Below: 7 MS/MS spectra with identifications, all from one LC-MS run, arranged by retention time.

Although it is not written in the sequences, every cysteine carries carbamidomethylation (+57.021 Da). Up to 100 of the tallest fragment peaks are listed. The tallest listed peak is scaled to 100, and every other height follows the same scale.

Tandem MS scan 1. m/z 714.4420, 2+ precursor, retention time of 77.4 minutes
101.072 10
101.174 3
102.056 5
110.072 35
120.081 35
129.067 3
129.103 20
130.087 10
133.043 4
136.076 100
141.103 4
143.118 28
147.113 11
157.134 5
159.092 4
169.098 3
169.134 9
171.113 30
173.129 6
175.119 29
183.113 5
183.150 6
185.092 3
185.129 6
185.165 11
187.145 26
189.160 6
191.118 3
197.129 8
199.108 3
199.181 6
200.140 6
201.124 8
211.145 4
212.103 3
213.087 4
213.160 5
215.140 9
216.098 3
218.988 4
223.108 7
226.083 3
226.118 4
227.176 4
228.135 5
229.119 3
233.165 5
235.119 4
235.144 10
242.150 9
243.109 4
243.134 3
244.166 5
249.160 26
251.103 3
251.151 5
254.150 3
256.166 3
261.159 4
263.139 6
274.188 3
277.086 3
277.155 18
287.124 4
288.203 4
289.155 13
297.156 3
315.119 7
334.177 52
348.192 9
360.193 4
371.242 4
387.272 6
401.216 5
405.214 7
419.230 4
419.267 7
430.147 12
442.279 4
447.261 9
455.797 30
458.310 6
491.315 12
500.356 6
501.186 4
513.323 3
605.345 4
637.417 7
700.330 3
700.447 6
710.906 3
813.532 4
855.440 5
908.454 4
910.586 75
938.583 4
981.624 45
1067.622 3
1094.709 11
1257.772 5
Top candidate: AVYIAPLK(+114.04)ALVR
Conf.: firm, 99%
Annotation: immonium Y 136.076; AP-CO internal 141.103; a2 143.118; IA-CO internal 157.134; AP internal 169.098; b2 171.113; y1 175.119; PL-CO internal 183.150; IA internal 185.129; LV-CO internal 185.165; PL internal 211.145; LV internal 213.160; VY-CO internal 235.144; YI-CO internal 249.160; VY internal 263.139; y2 274.188; YI internal 277.155; b3 334.177; YIA internal 348.192; y3 387.272; a4 419.267; b4 447.261; y7++ 455.797; y4 458.310; y8++ 491.315; y5 700.447; y6 813.532; y7 910.586; y8 981.624; y9 1094.709; y10 1257.772

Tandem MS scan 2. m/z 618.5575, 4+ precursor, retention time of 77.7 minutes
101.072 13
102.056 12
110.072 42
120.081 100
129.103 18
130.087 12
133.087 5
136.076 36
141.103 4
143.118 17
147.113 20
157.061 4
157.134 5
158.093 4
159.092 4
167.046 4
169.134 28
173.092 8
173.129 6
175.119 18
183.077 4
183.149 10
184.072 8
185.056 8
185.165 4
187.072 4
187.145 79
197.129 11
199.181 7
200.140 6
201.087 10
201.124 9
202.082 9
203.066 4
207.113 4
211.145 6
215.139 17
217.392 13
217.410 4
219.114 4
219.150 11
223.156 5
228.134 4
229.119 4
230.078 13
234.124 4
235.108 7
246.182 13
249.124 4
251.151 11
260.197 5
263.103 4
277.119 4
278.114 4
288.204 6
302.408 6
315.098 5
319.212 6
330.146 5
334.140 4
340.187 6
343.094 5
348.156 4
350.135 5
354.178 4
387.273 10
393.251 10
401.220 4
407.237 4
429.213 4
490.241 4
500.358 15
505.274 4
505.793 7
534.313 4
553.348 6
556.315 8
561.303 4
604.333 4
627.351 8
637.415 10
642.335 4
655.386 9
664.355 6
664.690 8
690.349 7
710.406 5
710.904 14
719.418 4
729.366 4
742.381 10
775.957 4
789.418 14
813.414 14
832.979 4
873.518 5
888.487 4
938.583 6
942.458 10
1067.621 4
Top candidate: NDFAIHTLK(+114.04)NNFEADAYFVK
Conf.: good, 90%
Annotation: immonium E 102.056; immonium H 110.072; immonium F 120.081; y1-H2O 129.103; y1-NH3 130.087; immonium Y 136.076; y1 147.113; y3++ 197.129; a2 202.082; b2 230.078; y2 246.182; FEA-H2O internal 330.146; DFA internal 334.140; FEA internal 348.156; DAY internal 350.135; y3 393.251; y4 556.315; y5 627.351; y6 742.381; y7 813.414; y8 942.458

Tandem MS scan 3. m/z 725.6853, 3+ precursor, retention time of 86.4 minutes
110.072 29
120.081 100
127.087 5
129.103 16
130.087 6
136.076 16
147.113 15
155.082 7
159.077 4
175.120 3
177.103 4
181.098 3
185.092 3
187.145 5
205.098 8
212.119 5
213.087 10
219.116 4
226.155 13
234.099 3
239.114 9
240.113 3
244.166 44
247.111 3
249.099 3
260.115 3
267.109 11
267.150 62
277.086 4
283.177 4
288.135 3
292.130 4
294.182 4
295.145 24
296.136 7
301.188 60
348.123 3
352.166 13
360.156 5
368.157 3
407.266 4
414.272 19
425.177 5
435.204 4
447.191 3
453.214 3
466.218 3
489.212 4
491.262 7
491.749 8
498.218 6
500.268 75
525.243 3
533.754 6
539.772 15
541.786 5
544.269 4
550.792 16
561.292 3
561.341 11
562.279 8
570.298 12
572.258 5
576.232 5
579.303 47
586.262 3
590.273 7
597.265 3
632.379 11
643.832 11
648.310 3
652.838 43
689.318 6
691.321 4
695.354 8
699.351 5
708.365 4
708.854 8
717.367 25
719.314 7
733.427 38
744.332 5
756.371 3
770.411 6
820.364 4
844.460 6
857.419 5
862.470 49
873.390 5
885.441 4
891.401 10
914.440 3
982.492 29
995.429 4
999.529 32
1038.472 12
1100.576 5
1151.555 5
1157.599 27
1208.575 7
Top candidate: FGSNK(+114.04)AEM(+15.99)VVPDFSELFK
Conf.: firm, 99%
Annotation: immonium F 120.081; y1-H2O 129.103; y1-NH3 130.087; y1 147.113; a2 177.103; b2 205.098; b3 292.130; y2 294.182; y3 407.266; b8-H2O++ 489.212; y8++ 491.749; b8++ 498.218; b5 648.310; y6 770.411; y7 885.441; y8 982.492; b8 995.429

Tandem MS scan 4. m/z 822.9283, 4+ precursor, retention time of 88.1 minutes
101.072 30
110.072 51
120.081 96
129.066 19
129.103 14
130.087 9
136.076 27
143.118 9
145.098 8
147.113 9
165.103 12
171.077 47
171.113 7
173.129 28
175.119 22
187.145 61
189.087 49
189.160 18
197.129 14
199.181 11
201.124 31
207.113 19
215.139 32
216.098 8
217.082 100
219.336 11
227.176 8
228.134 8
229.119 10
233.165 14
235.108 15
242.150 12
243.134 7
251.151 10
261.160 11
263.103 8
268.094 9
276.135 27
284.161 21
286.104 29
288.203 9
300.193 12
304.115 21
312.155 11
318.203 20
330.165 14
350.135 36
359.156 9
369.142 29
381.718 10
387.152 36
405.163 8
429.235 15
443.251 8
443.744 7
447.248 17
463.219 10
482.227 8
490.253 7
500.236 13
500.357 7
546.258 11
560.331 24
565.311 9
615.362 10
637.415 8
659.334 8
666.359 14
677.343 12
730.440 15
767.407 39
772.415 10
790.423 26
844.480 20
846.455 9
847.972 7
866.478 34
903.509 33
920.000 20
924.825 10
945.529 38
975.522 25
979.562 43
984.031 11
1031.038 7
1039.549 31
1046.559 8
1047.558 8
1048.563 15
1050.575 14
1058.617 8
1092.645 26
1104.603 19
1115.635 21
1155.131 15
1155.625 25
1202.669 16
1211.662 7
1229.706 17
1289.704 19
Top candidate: TDSTLSFDLTLQQGSHTNIHLLVTTYNLR
Conf.: firm, 99%
Annotation: immonium Q 101.072; immonium H 110.072; immonium F 120.081; immonium Y 136.076; LS-CO internal 173.129; y1 175.119; TL-CO internal 187.145; a2 189.087; TL-H2O internal 197.129; LL-CO internal 199.181; LS internal 201.124; SF-CO internal 207.113; TL internal 215.139; TN internal 216.098; b2 217.082; LL internal 227.176; NI internal 228.134; DL internal 229.119; SF internal 235.108; LQ internal 242.150; IH internal 251.151; FD internal 263.103; b3-H2O 286.104; y2 288.203; b3 304.115; DLT-H2O internal 312.155; DLT internal 330.165; SFD internal 350.135; b4-H2O 387.152; b4 405.163; DLTL internal 443.251; LSFD internal 463.219; b5-H2O 500.236; y4 565.311; y10++ 615.362; y5 666.359; y6 767.407; y22+++ 846.455; y14++ 847.972; y7 866.478; y16++ 920.000; y17-NH3++ 975.522; y8 979.562; y17++ 984.031; y18-NH3++ 1039.549; y9 1092.645; y19++ 1104.603; y20++ 1155.131; y20++ 13C 1155.625; y21-H2O++ 1202.669; y21++ 1211.662; y10 1229.706

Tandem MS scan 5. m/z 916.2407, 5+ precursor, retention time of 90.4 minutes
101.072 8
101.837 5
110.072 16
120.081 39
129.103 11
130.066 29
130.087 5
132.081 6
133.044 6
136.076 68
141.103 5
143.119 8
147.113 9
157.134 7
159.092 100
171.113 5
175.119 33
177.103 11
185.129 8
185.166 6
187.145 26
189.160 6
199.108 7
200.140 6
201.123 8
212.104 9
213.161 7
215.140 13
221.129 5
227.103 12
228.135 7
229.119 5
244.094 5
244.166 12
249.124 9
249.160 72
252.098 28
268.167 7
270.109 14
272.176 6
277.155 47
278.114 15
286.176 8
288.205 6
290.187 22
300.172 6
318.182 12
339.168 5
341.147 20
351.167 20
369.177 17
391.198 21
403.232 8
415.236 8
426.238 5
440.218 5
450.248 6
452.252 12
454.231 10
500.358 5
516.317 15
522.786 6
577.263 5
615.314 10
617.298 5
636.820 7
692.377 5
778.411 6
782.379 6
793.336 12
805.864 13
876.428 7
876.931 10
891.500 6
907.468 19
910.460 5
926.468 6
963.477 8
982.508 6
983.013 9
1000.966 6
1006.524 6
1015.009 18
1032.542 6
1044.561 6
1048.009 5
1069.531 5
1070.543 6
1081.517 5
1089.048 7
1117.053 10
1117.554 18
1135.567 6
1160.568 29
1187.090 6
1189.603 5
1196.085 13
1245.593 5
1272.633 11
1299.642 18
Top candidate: LYNPENIYLSEHGGGAGNNWASGFSQGEK(+114.04)IHEDIFDIIDR
Conf.: good, 90%
Annotation: immonium Q 101.072; immonium H 110.072; immonium F 120.081; immonium Y 136.076; immonium W 159.092; y1 175.119; PE-CO internal 199.108; NI-CO internal 200.140; LS internal 201.123; NP internal 212.104; PE internal 227.103; NI internal 228.135; DI internal 229.119; EN internal 244.094; a2 249.160; b2 277.155; YN internal 278.114; NPE internal 341.147; b3 391.198; y3 403.232; PENI internal 454.231; y4 516.317; b5 617.298; y10++ 636.820; y6 778.411; y7 891.500; y14++ 907.468; b19++ 1000.966; y8 1006.524; y16++ 1015.009; y18++ 1117.053; y9-H2O 1117.554; y9 1135.567; y19++ 1160.568; y20-H2O++ 1187.090; b10-H2O 1189.603; y20++ 1196.085; y10 1272.633

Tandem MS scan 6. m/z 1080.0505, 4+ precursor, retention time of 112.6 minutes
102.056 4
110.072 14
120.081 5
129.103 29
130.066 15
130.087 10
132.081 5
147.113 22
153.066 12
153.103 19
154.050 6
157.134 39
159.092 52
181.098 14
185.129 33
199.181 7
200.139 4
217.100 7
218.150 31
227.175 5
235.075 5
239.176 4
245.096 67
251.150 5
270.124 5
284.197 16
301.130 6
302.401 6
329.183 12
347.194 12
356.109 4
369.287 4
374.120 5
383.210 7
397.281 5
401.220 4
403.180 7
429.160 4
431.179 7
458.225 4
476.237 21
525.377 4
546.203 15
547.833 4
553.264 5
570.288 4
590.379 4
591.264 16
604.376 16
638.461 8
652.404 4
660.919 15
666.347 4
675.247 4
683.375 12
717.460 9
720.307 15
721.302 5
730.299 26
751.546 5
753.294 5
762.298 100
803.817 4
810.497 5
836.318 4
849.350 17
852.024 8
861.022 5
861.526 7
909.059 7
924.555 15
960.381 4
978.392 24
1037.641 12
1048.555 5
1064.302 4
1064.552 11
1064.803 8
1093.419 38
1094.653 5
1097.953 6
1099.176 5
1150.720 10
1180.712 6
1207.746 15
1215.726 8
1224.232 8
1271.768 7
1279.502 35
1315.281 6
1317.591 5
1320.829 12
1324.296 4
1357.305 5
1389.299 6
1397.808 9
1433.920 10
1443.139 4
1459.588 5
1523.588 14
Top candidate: AIVDGNLKLILGLIWTLILHYSISM(+15.99)PM(+15.99)WDEEEDEEAK
Conf.: firm, 99%
Annotation: immonium E 102.056; immonium H 110.072; y1-H2O 129.103; y1-NH3 130.087; y1 147.113; a2 157.134; immonium W 159.092; b2 185.129; LI-CO internal 199.181; y2-H2O 200.139; M(+15.99)P-CO internal 217.100; y2 218.150; LI internal 227.175; SM(+15.99) internal 235.075; M(+15.99)P internal 245.096; LH internal 251.150; b3 284.197; HY internal 301.130; y3-H2O 329.183; y3 347.194; DEE-H2O internal 356.109; DEE internal 374.120; IWT-H2O internal 383.210; LILG internal 397.281; IWT internal 401.220; PM(+15.99)W internal 431.179; y4-H2O 458.225; y4 476.237; PM(+15.99)WD internal 546.203; b6-NH3 553.264; b6 570.288; y5 591.264; b12++ 604.376; b13-NH3++ 652.404; b13++ 660.919; b7-NH3 666.347; PM(+15.99)WDE internal 675.247; b7 683.375; b14++ 717.460; y6 720.307; y12-CH4SO++ 730.299; y12++ 762.298; b15++ 810.497; y7 849.350; b16-H2O++ 852.024; b16++ 861.022; b16++ 13C 861.526; b17-NH3++ 909.059; b9 924.555; y8-H2O 960.381; y8 978.392; b10 1037.641; y9 1093.419; b20++ 1099.176; b11 1150.720; b21++ 1180.712; b12 1207.746; b22-NH3++ 1215.726; b22++ 1224.232; b23-H2O++ 1271.768; y10 1279.502; b24-H2O++ 1315.281; b13 1320.829; b24++ 1324.296; b25-NH3++ 1389.299; b25++ 1397.808; b14 1433.920; y12-CH4SO 1459.588; y12 1523.588

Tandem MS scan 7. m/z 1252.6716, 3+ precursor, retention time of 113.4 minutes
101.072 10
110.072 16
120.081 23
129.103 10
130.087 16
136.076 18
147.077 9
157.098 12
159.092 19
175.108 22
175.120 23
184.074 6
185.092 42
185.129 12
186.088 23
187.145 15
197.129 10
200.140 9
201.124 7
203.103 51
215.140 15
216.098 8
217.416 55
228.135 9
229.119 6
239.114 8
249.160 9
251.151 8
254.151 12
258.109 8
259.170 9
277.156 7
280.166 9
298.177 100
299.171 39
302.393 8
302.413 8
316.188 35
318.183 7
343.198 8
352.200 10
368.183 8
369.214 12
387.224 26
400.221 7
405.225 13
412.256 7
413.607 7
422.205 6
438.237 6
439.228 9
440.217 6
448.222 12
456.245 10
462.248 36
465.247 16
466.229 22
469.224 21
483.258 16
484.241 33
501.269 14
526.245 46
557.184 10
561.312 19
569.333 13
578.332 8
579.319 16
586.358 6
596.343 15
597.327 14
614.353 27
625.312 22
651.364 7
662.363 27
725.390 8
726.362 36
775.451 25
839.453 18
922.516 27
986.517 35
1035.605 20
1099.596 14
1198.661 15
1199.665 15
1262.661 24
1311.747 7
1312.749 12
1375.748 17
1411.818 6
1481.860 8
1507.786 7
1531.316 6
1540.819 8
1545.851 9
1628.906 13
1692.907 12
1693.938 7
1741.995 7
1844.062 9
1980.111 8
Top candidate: TTIANLQTDNDLLWLHTIFAVIYLFLTVGFM(+15.99)R
Conf.: firm, 99%
Annotation: immonium Q 101.072; immonium H 110.072; immonium F 120.081; VG-CO internal 129.103; immonium Y 136.076; VG internal 157.098; immonium W 159.092; a2 175.108; y1 175.120; b2-H2O 185.092; IA internal 185.129; AN internal 186.088; TI-CO internal 187.145; TI-H2O internal 197.129; NL-CO internal 200.140; TV internal 201.124; b2 203.103; TI internal 215.140; NL internal 228.135; DL internal 229.119; HT internal 239.114; IY-CO internal 249.160; LH internal 251.151; IY internal 277.156; b3-H2O 298.177; IAN internal 299.171; b3 316.188; FAV internal 318.183; LQT internal 343.198; LHT internal 352.200; b4-H2O 369.214; b4 387.224; TIAN internal 400.221; y3-CH4SO 405.225; IANL internal 412.256; NDLL internal 456.245; y4-CH4SO 462.248; y3 469.224; b5-H2O 483.258; b5-NH3 484.241; b5 501.269; y4 526.245; y5-CH4SO 561.312; a6 586.358; b6-H2O 596.343; b6-NH3 597.327; b6 614.353; y5 625.312; y6-CH4SO 662.363; b7-NH3 725.390; y6 726.362; y7-CH4SO 775.451; y7 839.453; y8-CH4SO 922.516; y8 986.517; y9-CH4SO 1035.605; y9 1099.596; y10-CH4SO 1198.661; y10-CH4SO 13C 1199.665; y10 1262.661; y11-CH4SO 1311.747; y11 1375.748; y13-CH4SO 1481.860; y25++ 1507.786; y13 1545.851; y14 1692.907; y17-CH4SO 1980.111

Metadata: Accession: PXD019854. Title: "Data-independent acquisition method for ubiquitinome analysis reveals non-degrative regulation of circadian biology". The specimen is from Homo sapiens. Recorded for this sample: strain: U2OS; material: cells; treatment: MG132 (proteasome inhibitor); dose: 10 µM; time: 4 h; medium: DMEM with 10% fetal bovine serum; extract: diGly (K-ε-GG) antibody enrichment; fraction: pool P2. The proteins had been digested by trypsin. How were the spectra acquired? On Q Exactive, using HCD.